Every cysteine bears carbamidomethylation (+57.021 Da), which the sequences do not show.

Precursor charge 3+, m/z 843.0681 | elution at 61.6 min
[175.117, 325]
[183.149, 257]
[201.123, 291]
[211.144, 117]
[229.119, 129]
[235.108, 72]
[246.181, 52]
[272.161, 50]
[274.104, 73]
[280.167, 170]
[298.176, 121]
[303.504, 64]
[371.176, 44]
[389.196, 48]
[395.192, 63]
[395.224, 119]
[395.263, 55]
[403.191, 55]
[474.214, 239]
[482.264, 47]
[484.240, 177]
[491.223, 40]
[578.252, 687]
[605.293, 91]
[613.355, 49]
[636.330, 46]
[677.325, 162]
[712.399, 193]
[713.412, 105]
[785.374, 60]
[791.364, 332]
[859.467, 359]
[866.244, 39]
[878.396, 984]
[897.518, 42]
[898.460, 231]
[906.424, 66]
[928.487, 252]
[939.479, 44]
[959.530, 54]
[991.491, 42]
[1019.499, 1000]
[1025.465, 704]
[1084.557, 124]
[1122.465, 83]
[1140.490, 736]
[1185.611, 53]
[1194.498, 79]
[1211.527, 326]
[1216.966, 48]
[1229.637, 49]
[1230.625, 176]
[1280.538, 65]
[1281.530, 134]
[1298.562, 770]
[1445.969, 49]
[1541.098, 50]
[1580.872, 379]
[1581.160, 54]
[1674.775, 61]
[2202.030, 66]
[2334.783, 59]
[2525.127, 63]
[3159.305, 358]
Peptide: KLGINDAFCPLSADFSNVSNSDR
Chance of being right: 99%
Modified residues: only the fixed ones
Monoisotopic mass: 2526.1809 Da
Mass error: +0.6 ppm
Share of listed intensity explained: 70%
Bond coverage: 13 of 22
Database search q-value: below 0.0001
Measured neutral mass: 2526.182 Da
Order not fixed by the main ion series: K1-A7, P10-L11, N20-D22
What each peak is: y1 175.117, int(PL-28) 183.149, int(LS) 201.123, int(PL) 211.144, int(FS) 235.108, int(LSA) 272.161, int(SAD) 274.104, int(PLS-18) 280.167, int(PLS) 298.176, int(CPL) 371.176, b4-17 395.263, int(PLSAD) 484.240, y4 491.223, y5 578.252, y6 677.325, b7 712.399, y7 791.364, b8 859.467, y8 878.396, b9 1019.499, y9 1025.465, y10 1140.490, y11-17 1194.498, y11 1211.527, b11 1229.637, y12-17 1281.530, y12 1298.562

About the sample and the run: Organism: Schistosoma mansoni. Conditions of this sample: material: esophageal fragment; time: adult, 45 days after mouse infection. The peptides result from digestion with trypsin.